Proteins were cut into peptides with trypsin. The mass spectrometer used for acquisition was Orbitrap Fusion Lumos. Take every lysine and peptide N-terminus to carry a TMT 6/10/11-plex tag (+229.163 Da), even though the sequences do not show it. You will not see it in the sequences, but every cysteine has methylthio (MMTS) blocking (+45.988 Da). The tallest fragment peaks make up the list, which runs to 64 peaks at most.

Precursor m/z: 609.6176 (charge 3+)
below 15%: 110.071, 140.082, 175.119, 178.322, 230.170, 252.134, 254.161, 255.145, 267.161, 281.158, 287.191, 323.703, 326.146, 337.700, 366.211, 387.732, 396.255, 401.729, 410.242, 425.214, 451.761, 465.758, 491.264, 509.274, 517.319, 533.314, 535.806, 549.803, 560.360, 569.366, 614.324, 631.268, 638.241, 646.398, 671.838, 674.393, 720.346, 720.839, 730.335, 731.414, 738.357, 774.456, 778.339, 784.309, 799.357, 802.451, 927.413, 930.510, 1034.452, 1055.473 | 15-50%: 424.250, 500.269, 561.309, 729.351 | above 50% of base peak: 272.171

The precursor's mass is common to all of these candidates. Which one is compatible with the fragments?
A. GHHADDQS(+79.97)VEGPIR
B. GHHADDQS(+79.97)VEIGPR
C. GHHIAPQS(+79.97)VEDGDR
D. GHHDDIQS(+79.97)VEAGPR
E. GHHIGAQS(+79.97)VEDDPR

The answer is E, GHHIGAQS(+79.97)VEDDPR.

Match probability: 0.99
Peak labels:
- 110.071: immonium H
- 175.119: y1+
- 230.170: tag ion
- 254.161: y2-H2O+
- 255.145: y2-NH3+
- 272.171: y2+
- 281.158: b3++
- 287.191: b1+
- 337.700: b4++
- 366.211: b5++
- 396.255: a2+
- 401.729: b6++
- 424.250: b2+
- 465.758: b7++
- 500.269: b8-H3PO4++
- 533.314: a3+
- 549.803: b9-H3PO4++
- 561.309: b3+
- 614.324: b10-H3PO4++
- 631.268: y5+
- 646.398: a4+
- 671.838: b11-H3PO4++
- 674.393: b4+
- 729.351: b12-H3PO4++
- 730.335: y6+
- 731.414: b5+
- 774.456: a6+
- 778.339: b12++
- 799.357: y7-H3PO4+
- 802.451: b6+
- 927.413: y8-H3PO4+
- 930.510: b7+
- 1055.473: y10-H3PO4+